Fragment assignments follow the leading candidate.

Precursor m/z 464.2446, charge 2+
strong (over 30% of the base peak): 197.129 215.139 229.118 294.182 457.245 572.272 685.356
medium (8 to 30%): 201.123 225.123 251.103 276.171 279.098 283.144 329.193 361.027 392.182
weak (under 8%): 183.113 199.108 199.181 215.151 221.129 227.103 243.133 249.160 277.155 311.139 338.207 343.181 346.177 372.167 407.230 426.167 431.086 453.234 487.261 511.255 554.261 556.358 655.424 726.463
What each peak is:
mz,ion
294.182,y2
457.245,y3
572.272,y4
685.356,y5
343.181,y5++
243.133,b2
276.171,y2-H2O
277.155,y2-NH3
554.261,y4-H2O
225.123,b2-H2O
338.207,b3-H2O
453.234,b4-H2O
215.139,a2
201.123,internal LD-CO
229.118,internal LD
251.103,internal DY-CO
279.098,internal DY
283.144,internal YF-CO
311.139,internal YF
392.182,internal LDY
426.167,internal DYF
Match: EILDYFK
Reliability: 0.99
Formula: C45H66N8O13; Theoretical neutral mass: 926.4749 Da; Explained intensity: 73%; Bonds covered: 4 of 6; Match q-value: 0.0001; Protein: ATPase AAA-type core domain-containing protein (CT0993, Q8KDQ2); Protein positions: 288-294; Taxon: Chlorobaculum tepidum; Neutral mass: 926.475 Da; Stretches of unproven order: E1-I2, F6-K7

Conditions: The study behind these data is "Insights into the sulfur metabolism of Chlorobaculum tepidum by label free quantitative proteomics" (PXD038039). The sample comes from Chlorobaculum tepidum TLS. Recorded for this sample: material: whole cell lysate; time: 20 hours post incubation. Digestion enzyme: trypsin. Fragmentation method: HCD.